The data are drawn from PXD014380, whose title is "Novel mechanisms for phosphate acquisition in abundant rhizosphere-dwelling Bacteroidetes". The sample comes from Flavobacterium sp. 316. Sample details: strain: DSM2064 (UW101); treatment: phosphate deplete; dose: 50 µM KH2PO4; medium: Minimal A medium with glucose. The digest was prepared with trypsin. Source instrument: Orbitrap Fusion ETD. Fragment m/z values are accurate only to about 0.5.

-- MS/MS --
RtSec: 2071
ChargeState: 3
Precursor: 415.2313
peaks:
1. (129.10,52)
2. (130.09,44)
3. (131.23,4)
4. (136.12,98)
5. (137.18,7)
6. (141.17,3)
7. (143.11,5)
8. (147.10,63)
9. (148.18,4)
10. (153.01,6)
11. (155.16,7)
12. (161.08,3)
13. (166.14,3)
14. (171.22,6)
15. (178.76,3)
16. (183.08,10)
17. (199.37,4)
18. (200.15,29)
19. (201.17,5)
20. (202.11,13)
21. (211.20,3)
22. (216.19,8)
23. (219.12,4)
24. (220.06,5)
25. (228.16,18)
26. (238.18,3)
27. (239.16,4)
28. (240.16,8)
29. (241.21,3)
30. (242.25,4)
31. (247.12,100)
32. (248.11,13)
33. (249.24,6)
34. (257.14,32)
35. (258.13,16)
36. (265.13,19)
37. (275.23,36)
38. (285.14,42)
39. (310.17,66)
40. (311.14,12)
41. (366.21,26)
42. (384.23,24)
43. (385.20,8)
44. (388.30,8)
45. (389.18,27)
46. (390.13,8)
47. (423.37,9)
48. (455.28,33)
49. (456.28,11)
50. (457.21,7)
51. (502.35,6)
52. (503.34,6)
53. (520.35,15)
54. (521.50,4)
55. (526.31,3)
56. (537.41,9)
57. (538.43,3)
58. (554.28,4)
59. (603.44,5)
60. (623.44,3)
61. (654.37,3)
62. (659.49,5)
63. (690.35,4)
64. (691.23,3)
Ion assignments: y1-H2O at 129.10, y1 at 147.10, b4++ at 228.16, a2 or y2-H2O at 257.14, y2 at 275.23, b2 at 285.14, b3-H2O at 366.21, b3 at 384.23, b3 iso1 at 385.20, y3 at 388.30, b4 at 455.28, b4 iso1 at 456.28, y4 at 502.35, b5 at 554.28, y5 at 603.44, y6 at 690.35
Hits:
  HFVAVSTNIQK 99%
Molecular formula: C56H90N16O16
Theoretical neutral mass: 1242.6721 Da
Mass error: -0.0 ppm
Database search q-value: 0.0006
Protein: Glucose-6-phosphate isomerase (pgi, A0AAC9D3M2)
Position in protein: 239-249
Residues whose order the peaks leave open: H1-F2